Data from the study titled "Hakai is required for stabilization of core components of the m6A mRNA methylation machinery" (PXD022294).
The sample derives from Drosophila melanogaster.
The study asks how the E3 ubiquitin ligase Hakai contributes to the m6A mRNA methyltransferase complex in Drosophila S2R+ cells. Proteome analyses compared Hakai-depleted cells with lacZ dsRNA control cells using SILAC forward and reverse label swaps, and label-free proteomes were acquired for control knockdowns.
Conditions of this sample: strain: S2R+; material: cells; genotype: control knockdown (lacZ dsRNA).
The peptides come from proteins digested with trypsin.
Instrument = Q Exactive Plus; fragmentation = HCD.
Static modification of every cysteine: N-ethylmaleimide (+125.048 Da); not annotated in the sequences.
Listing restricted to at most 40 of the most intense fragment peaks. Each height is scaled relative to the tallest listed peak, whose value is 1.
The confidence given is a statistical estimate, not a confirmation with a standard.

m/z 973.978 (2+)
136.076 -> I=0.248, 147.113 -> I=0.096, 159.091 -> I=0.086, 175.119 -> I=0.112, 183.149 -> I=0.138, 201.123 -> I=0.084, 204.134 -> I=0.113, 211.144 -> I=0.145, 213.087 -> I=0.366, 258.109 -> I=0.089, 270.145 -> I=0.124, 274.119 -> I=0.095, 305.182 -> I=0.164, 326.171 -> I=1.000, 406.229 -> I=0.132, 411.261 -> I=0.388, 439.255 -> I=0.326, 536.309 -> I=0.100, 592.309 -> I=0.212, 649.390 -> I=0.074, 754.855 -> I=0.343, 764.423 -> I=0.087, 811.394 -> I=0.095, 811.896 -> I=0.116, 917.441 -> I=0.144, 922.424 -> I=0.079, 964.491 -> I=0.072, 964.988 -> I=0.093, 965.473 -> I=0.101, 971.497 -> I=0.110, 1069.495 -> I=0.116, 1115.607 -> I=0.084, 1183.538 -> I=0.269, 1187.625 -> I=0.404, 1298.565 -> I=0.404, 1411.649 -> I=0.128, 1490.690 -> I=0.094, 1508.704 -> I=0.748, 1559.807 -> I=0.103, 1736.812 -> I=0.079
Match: IPDLPIN[+0.9840]NFTNDWTTGK
Confidence: 0.99
Molecular formula: C88H131N21O29
Bond coverage: 14 of 16
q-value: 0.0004
Taxon: Drosophila melanogaster
Residues whose order the peaks leave open: T10-D12
Peak identities:
136.076 -> I=0.248 none, 147.113 -> I=0.096 y1, 159.091 -> I=0.086 imm W, 175.119 -> I=0.112 none, 183.149 -> I=0.138 a2, 201.123 -> I=0.084 none, 204.134 -> I=0.113 y2, 211.144 -> I=0.145 b2, 213.087 -> I=0.366 internal PD, 258.109 -> I=0.089 none, 270.145 -> I=0.124 none, 274.119 -> I=0.095 none, 305.182 -> I=0.164 y3, 326.171 -> I=1.000 b3, 406.229 -> I=0.132 y4, 411.261 -> I=0.388 a4, 439.255 -> I=0.326 b4, 536.309 -> I=0.100 b5, 592.309 -> I=0.212 y5, 649.390 -> I=0.074 b6, 754.855 -> I=0.343 y13 2+, 764.423 -> I=0.087 b7, 811.394 -> I=0.095 y14 2+, 811.896 -> I=0.116 y14 2+ 13C, 917.441 -> I=0.144 y16 2+, 922.424 -> I=0.079 y8, 964.491 -> I=0.072 none, 964.988 -> I=0.093 none, 965.473 -> I=0.101 parent-NH3 2+, 971.497 -> I=0.110 none, 1069.495 -> I=0.116 y9, 1115.607 -> I=0.084 none, 1183.538 -> I=0.269 y10, 1187.625 -> I=0.404 none, 1298.565 -> I=0.404 y11, 1411.649 -> I=0.128 y12, 1490.690 -> I=0.094 y13-H2O, 1508.704 -> I=0.748 y13, 1559.807 -> I=0.103 none, 1736.812 -> I=0.079 y15